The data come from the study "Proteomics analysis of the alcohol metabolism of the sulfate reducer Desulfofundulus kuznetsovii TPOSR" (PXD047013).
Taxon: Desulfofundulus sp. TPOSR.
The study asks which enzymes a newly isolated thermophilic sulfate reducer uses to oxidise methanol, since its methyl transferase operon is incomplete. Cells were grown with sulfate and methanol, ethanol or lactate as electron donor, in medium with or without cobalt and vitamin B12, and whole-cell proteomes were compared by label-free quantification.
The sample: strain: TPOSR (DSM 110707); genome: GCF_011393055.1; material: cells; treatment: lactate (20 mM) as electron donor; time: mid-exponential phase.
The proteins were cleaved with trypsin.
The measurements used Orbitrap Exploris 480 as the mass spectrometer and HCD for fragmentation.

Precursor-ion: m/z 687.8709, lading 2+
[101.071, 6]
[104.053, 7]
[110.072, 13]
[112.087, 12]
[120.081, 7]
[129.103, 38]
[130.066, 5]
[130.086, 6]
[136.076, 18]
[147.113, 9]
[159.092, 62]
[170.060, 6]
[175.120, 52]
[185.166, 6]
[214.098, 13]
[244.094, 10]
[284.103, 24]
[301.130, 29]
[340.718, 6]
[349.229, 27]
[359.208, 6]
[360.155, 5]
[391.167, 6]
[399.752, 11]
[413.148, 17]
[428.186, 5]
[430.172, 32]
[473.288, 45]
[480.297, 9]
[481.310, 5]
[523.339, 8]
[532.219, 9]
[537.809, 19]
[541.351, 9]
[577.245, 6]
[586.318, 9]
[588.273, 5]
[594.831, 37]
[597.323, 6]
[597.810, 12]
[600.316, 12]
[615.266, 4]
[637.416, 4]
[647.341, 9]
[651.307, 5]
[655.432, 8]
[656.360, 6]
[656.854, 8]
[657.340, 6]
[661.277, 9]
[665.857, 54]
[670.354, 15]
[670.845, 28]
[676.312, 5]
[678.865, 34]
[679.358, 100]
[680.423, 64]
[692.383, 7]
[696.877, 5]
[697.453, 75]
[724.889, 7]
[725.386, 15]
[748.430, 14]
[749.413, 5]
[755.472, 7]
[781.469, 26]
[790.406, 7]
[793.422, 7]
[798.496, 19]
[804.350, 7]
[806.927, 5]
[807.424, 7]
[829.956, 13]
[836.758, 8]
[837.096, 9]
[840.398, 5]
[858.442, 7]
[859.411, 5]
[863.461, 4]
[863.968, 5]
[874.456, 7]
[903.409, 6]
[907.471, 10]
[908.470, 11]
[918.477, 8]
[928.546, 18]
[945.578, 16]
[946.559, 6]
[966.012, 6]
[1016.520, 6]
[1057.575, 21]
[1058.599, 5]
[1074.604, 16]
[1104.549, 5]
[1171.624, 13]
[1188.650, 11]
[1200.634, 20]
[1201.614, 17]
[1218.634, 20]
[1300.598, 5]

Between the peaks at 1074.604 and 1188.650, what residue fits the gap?
Gap of 114.046 observed, consistent with residue mass 114.043 for asparagine (N).

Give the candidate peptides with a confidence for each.
WNEFTPGLVRR
Probability: 99%

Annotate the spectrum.
imm. R-NH3 112.087, imm. F 120.081, imm. W 159.092, y1 175.120, internal-NE 244.094, b2-NH3 284.103, b2 301.130, y6-NH3++ 340.718, y6++ 349.229, y7++ 399.752, b3-NH3 413.148, b3 430.172, y8++ 473.288, internal-PGLVR 523.339, y9++ 537.809, b4 577.245, y10-NH3++ 586.318, y10++ 594.831, b5-NH3 661.277, prec-H2O++ 678.865, prec-NH3++ 679.358, y6-NH3 680.423, y6 697.453, y7-NH3 781.469, y7 798.496, y8-NH3 928.546, y8 945.578, y9-NH3 1057.575, y9 1074.604, y10-NH3 1171.624, y10 1188.650, b10 1200.634

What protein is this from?
Indolepyruvate oxidoreductase subunit IorA (SAMN02745219_02830, A0A1M6KAT7, Desulfofundulus thermosubterraneus), residues 304 to 314.